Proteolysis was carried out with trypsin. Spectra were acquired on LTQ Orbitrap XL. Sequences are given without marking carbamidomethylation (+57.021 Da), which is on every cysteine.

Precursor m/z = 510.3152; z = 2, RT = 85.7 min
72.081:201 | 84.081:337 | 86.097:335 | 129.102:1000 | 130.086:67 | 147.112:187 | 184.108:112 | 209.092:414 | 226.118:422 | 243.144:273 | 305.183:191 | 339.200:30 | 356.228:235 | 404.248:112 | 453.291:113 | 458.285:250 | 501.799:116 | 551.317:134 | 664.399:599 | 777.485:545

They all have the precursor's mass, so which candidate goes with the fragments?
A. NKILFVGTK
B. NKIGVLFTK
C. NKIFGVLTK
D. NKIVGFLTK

A

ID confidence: very high
Fragment matches:
72.08	immonium V
84.08	immonium K-NH3
86.10	immonium L/I
129.10	y_1-H2O
130.09	y_1-NH3
147.11	y_1
226.12	b_2-NH3
243.14	b_2
305.18	y_3
339.20	b_3-NH3
356.23	b_3
404.25	y_4
453.29	y_8++
501.80	p-NH3++
551.32	y_5
664.40	y_6
777.49	y_7